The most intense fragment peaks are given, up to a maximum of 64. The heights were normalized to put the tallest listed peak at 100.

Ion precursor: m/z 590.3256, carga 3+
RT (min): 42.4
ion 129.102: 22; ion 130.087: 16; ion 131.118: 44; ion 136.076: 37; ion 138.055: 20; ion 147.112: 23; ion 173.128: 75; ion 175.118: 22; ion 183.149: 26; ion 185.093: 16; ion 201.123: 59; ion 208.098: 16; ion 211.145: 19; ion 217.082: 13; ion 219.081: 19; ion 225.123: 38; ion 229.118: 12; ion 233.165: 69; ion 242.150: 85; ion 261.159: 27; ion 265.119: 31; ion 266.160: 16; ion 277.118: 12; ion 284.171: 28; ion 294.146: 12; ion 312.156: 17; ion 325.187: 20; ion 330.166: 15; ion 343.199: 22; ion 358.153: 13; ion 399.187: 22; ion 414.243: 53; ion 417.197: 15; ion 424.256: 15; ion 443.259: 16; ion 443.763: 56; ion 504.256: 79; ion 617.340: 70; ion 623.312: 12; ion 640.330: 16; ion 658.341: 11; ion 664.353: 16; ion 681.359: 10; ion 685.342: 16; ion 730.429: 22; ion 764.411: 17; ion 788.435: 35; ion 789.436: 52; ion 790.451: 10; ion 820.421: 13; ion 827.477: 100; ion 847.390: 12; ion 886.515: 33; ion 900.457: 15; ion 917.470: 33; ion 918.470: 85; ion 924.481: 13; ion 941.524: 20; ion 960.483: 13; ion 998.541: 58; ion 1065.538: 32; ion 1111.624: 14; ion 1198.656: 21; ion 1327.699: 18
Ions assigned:
- y1 +K, 147.112
- y2 +H, 284.171
- y4 +GY, 504.256
- y5 +I, 617.340
- y6 +L, 730.429
- y7 +P, 827.477
- y7++, 414.243
- y8 +N, 941.524
- y9 +G, 998.541
- y10 +I, 1111.624
- y11 +S, 1198.656
- y12 +E, 1327.699
- y12++, 664.353
- y14++ +TV, 764.411
- b2 +IQ, 242.150
- b3 +T, 343.199
- b6 +VES, 658.341
- y1-H2O, 129.102
- y1-NH3, 130.087
- y2-H2O, 266.160
- b2-NH3, 225.123
- b3-H2O, 325.187
- b4-H2O, 424.256
- b6-H2O, 640.330
- b9-H2O, 924.481
- TV-CO internal, 173.128
- PL-CO internal, 183.149
- TV internal, 201.123
- PL internal, 211.145
- ES internal, 217.082
- VE internal, 229.118
- TVE-H2O internal, 312.156
- TVE internal, 330.166
- GYH internal, 358.153
- TVES internal, 417.197
- imm. Y, 136.076
Candidates:
1. IQTVESIGNPLIGYHK | 99%
Theoretical neutral mass: 1767.9519 Da
Precursor mass error: +1.7 ppm
Share of listed intensity explained: 60%
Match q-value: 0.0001
Protein: Indole-3-acetaldehyde oxidase (PSYICH_LOCUS2280, A0A9P0CKE7)
Position in protein: 86-101
Neutral mass: 1767.955 Da
Order not shown by the fragments: I1-Q2, G13-Y14

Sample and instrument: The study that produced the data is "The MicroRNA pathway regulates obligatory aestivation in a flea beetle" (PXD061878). The analysed material came from Psylliodes chrysocephalus. Sample details: material: whole body, adult females (pool of 4). enzyme=trypsin. MS instrument: Q Exactive | fragmentation: HCD.